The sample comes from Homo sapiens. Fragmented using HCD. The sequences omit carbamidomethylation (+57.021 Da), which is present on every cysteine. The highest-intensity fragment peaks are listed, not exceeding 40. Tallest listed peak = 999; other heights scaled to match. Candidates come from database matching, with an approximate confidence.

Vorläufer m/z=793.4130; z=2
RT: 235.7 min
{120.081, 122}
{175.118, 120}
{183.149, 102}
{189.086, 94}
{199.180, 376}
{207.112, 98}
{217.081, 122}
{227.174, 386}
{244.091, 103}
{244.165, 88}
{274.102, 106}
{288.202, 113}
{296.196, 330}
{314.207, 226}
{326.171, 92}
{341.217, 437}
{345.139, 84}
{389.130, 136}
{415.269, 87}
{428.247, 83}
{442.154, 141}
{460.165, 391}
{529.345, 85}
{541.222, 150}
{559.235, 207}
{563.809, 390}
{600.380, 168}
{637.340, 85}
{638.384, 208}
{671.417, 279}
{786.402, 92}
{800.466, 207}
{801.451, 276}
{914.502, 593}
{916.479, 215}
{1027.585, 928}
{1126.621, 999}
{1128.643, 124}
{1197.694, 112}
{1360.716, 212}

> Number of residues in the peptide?
Length: 15 residues.

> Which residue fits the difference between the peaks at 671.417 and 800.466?
They sit 129.049 apart, and that matches glutamate (E) (residue mass 129.043).

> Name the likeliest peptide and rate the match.
DTGDAVLNEAAQILR
Confidence: 0.99
Lower-ranked matches: none found

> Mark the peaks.
| m/z | ion |
|---|---|
| 1027.59 | y9 |
| 914.50 | y8 |
| 460.17 | b5 |
| 671.42 | y6 |
| 800.47 | y7 |
| 559.24 | b6 |
| 600.38 | y5 |
| 541.22 | b6-H2O |
| 442.15 | b5-H2O |
| 389.13 | b4 |
| 217.08 | b2 |
| 175.12 | y1 |
| 288.20 | y2 |
| 1197.69 | y11 |
| 274.10 | b3 |
| 244.09 | int. NE |
| 189.09 | a2 |
| 529.35 | y4 |
| 345.14 | int. TGDA |
Probable co-eluting peptide: ILSFPLDYPLSPPK/2 at m/z 793.94, with b2 227.17, y2 244.17, b3 314.21, y3 341.22, y4 428.25, y6 638.38, y7 801.45, y8 916.48, y12 1360.72